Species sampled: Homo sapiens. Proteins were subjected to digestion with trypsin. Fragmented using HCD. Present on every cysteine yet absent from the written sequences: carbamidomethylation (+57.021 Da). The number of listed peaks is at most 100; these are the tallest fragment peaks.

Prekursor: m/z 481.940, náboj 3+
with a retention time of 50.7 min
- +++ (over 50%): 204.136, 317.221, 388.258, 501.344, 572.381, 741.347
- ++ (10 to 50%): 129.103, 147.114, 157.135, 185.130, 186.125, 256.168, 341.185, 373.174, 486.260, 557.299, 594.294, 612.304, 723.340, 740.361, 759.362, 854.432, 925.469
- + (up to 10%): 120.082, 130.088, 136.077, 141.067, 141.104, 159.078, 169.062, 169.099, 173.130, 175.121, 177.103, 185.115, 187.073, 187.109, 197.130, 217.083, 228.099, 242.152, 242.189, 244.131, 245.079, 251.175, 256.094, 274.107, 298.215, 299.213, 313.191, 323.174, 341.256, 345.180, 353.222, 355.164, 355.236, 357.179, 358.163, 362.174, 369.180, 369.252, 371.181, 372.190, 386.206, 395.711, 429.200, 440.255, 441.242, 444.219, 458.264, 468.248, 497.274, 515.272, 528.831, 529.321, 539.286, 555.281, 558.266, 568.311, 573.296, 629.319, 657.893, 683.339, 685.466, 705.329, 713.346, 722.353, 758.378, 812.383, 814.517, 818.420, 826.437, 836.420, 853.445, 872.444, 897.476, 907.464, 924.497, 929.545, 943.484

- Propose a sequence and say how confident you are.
  EGSLKDQ[Deamidated]LALAIGK
Reliability: 90%

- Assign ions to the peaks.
  y(1)-H2O = 129.103, y(1)-NH3 = 130.088, y(1) = 147.114, internal LA-CO = 157.135, a(2) = 159.078, b(2)-H2O = 169.062, internal LA = 185.130, y(2)-H2O = 186.125, b(2) = 187.073, y(2)-NH3 = 187.109, y(2) = 204.136, internal DQ[Deamidated]-CO = 217.083, internal AIG = 242.152, internal LK = 242.189, internal KD = 244.131, internal DQ[Deamidated] = 245.079, y(5) 2+ = 251.175, b(3)-H2O = 256.094, internal ALA = 256.168, b(3) = 274.107, internal LAL = 298.215, y(3)-H2O = 299.213, y(3) = 317.221, internal LAIG = 355.236, internal DQ[Deamidated]L = 358.163, b(4)-H2O = 369.180, internal LALA = 369.252, b(7)-H2O 2+ = 371.181, internal KDQ[Deamidated] = 373.174, y(4) = 388.258, internal DQ[Deamidated]LA = 429.200, internal LKDQ[Deamidated] = 486.260, b(5)-H2O = 497.274, y(5) = 501.344, y(10) 2+ = 529.321, y(6) = 572.381, b(6)-H2O = 612.304, y(13) 2+ = 657.893, y(7) = 685.466, b(7)-H2O = 741.347, b(7) = 759.362, y(8) = 814.517, b(8)-H2O = 854.432, b(8) = 872.444, b(9)-H2O = 925.469, y(9) = 929.545, b(9) = 943.484